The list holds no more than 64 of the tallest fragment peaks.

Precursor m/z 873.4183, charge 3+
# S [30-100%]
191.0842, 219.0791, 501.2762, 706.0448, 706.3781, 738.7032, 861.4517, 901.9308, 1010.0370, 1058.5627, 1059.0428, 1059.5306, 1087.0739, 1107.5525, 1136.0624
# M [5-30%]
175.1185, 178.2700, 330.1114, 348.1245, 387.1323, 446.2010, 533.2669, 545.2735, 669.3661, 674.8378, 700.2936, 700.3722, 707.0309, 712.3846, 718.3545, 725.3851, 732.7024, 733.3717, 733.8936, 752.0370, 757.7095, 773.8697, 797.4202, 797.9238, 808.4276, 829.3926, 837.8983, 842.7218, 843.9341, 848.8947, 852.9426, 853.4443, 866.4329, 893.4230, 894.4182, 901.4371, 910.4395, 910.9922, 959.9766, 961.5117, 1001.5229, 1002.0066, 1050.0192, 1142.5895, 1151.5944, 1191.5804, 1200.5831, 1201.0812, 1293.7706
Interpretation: SMEGPPTVQQQSPSVIRQS[Phospho]PTQR (prob. 0.85); or SMEGPPTVQQQSPS[Phospho]VIRQSPTQR (prob. 0.05)
Positional isomers that this scan does not fully resolve.
Elemental formula: C105H177N34O40PS
Calculated mass: 2617.2320 Da
Matched intensity: 54%
Measured neutral mass: 2617.233 Da
Interpreted peaks for the first candidate: y1+ = 175.1185; a2+ = 191.0842; b2+ = 219.0791; b3-H2O+ = 330.1114; b3+ = 348.1245; b4-H2O+ = 387.1323; y4+ = 501.2762; y8++ = 533.2669; y12-H3PO4++ = 669.3661; y11++ = 674.8378; b7+ = 700.2936; y12++ = 718.3545; y20+++ = 757.7095; y13-NH3++ = 773.8697; y14-H3PO4++ = 797.4202; y14-NH3++ = 837.8983; y15-H3PO4++ = 861.4517; y15-H2O++ = 901.4371; y15-NH3++ = 901.9308; y15++ = 910.4395; y16-H3PO4++ = 910.9922; y16++ = 959.9766; y17-H3PO4++ = 961.5117; y18-H3PO4++ = 1010.0370; y18-H2O++ = 1050.0192; y19-H3PO4++ = 1058.5627; y20-H3PO4++ = 1087.0739; y19++ = 1107.5525; y20++ = 1136.0624; y21-H3PO4++ = 1151.5944; y21-H2O++ = 1191.5804; y21++ = 1200.5831; y21++ 13C = 1201.0812

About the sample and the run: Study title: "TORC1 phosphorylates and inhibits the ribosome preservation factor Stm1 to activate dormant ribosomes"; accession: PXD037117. Species in the dataset: Saccharomyces cerevisiae and Homo sapiens. The study asks how TORC1 controls dormant ribosomes held by the preservation factor Stm1 under rapamycin or nitrogen starvation, and whether TORC1 phosphorylates Stm1 on re-feeding; the mammalian ortholog SERBP1 is also studied. Cells lysed in guanidine HCl, reduced, alkylated with chloroacetamide, trypsin digested, C18 desalted, Fe(III)-IMAC phosphopeptide enrichment; EASY-nLC 1200 C18 nanoLC, Orbitrap Fusion Lumos DDA with HCD and Orbitrap MS2. Recorded for this sample: extract: phosphopeptides (Fe(III)-IMAC enrichment). The mass spectrometer used for acquisition was Orbitrap Fusion Lumos.